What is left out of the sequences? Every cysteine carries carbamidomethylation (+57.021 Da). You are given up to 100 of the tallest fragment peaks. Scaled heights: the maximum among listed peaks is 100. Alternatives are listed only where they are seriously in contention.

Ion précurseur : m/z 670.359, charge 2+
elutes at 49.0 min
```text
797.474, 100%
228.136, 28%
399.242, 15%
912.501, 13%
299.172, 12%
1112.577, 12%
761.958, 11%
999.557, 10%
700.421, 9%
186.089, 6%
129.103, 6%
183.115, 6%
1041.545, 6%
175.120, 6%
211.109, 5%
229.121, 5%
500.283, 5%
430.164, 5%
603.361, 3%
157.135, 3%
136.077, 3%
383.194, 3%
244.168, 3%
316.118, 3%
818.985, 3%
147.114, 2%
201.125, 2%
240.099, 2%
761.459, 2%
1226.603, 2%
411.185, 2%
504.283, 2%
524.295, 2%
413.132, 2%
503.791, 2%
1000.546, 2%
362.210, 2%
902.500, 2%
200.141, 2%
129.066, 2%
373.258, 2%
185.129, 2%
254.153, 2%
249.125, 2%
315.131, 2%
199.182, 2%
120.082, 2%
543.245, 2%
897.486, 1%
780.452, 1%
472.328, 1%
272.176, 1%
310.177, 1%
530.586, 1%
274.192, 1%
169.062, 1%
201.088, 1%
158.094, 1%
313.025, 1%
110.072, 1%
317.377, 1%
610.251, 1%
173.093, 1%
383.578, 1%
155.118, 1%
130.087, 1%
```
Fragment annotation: y1-NH3+ = 158.094, int AE-CO = 173.093, y1+ = 175.120, int NA = 186.089, a2+ = 200.141, int AE = 201.088, b2-NH3+ = 211.109, b2+ = 228.136, y2+ = 274.192, b3+ = 299.172, int NAE = 315.131, int AED = 316.118, y3+ = 373.258, y7++ = 399.242, b4-NH3+ = 411.185, y4+ = 472.328, int PPMVV = 524.295, b5+ = 543.245, y5+ = 603.361, y6+ = 700.421, y7-NH3+ = 780.452, y7+ = 797.474, y8+ = 912.501, y9+ = 1041.545, y10+ = 1112.577
Likeliest peptide: INAEDPPMVVVR
Chance of being right: 0.99
Next best: -
Matched intensity: 68%
Bond coverage: 10 of 11
Measured neutral mass: 1338.703 Da
Residues whose order the peaks leave open: I1-N2

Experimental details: Biological source: Homo sapiens. Fragmentation was carried out by HCD.